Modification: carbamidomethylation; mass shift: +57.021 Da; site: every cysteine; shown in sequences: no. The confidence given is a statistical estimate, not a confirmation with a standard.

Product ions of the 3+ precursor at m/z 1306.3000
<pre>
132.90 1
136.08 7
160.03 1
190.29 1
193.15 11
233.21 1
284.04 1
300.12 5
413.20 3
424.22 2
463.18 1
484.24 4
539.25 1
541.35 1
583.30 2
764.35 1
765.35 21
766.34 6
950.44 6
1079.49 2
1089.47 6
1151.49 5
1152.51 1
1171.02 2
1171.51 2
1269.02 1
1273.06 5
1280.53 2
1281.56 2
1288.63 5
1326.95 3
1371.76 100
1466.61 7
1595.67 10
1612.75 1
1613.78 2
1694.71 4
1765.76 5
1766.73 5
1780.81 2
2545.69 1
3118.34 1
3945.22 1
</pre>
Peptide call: TKNQVSLTCLVKGFYPSDIAVEWESNGQPEN[Deamidated]NYK
Confidence: high, 85%
Alternatives: other, very low, 15%
PTMs: deamidation on N31 | Elemental formula: C173H262N44O58S | Calculated monoisotopic mass: 3915.8625 Da | Share of listed intensity explained: 39% | Bonds covered: 13 of 33 | Observed mass: 3915.878 Da | Stretches of unproven order: T1-K12, G13-F14, P16-I19, S25-N26, G27-Q28, P29-E30, N32-K34
Annotated peaks: 136.08 immonium Y, 300.12 internal PSD, 413.20 internal PSDI, 424.22 y_3, 463.18 internal YPSD, 484.24 internal PSDIA, 539.25 y_4, 765.35 y_6, 950.44 y_8, 1089.47 y_19^2, 1151.49 y_10, 1171.02 y_20^2, 1273.06 y_22^2, 1280.53 y_11, 1466.61 y_12, 1595.67 y_13, 1694.71 y_14, 1765.76 y_15

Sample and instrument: The origin of the sample is Homo sapiens. Recorded for this sample: material: serum. Fragmentation: HCD.